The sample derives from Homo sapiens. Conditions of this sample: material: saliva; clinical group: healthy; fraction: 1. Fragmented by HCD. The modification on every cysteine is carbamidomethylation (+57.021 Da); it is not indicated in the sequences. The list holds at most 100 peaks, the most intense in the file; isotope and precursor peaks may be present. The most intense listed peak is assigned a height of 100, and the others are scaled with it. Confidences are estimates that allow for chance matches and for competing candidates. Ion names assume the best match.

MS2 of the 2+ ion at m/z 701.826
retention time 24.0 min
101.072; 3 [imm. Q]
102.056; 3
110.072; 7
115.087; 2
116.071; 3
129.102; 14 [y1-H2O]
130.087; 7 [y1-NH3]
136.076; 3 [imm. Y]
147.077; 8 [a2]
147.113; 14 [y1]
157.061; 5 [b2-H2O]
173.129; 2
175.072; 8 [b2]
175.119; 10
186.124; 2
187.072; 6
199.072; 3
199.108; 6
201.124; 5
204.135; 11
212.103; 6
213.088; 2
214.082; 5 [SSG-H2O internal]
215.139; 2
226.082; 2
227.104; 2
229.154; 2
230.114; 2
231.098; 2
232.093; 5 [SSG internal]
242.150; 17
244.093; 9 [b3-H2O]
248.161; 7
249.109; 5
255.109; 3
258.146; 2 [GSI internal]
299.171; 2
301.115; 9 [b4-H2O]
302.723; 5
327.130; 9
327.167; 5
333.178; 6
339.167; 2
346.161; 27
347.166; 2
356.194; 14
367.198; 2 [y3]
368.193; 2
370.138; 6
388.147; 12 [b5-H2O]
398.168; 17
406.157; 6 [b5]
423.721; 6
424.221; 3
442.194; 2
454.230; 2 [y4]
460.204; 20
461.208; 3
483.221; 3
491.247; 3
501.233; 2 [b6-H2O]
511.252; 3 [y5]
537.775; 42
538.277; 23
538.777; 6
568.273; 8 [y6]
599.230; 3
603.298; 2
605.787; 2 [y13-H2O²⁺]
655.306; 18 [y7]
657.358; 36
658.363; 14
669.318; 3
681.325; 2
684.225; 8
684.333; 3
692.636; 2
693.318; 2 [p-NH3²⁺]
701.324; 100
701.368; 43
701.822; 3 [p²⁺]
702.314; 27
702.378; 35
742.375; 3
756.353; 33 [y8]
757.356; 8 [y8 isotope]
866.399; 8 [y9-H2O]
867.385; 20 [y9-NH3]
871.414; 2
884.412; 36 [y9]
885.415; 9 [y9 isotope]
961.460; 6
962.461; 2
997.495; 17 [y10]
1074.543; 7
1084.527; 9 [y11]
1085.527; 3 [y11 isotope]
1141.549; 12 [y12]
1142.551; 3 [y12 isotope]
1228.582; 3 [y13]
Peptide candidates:
1) SSSGSIQTSGGSGYK [98%]
Mods: none
Formula: C56H91N17O25
Monoisotopic mass: 1401.6372 Da
Share of listed intensity explained: 34%
Backbone bonds with an ion: 12 of 14
Protein: Keratin, type II cytoskeletal 2 oral (KRT76, Q01546)
Location: 600-614
Species: Homo sapiens
Measured neutral mass: 1401.637 Da